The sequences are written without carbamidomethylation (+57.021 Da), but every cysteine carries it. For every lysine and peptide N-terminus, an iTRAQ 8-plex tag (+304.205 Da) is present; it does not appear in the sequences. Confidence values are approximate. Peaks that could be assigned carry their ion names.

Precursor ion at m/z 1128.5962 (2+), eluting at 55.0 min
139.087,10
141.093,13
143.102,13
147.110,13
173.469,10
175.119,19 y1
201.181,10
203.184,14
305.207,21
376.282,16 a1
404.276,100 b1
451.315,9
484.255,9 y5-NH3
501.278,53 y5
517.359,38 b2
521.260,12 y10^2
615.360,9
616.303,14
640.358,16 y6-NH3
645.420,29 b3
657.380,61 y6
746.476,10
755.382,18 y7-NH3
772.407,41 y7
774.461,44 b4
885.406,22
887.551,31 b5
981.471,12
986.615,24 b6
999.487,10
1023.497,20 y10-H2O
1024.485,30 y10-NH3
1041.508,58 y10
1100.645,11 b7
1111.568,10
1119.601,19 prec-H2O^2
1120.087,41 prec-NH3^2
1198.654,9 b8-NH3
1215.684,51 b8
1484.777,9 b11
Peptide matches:
1. VLQELVNDGPDDRPAGTR (0.99)
Calculated mass: 2255.1813 Da
Precursor mass error: -1.5 ppm
Cleavages seen: 12 of 17
Observed mass: 2255.178 Da

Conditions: The origin of the sample is Sus scrofa domesticus. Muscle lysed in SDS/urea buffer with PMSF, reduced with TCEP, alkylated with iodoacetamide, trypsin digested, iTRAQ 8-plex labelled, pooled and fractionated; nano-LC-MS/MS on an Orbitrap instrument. Recorded for this sample: run type: fraction series; strain: Duroc x Landrace x Large White crossbred; material: longissimus dorsi skeletal muscle; multiplexed diets: control (1.31% lysine), lysine deficiency (0.83% lysine), lysine rescue, pooled reference; fraction: 12. Digestion: trypsin. Spectra were acquired by HCD fragmentation; the instrument was Orbitrap Fusion.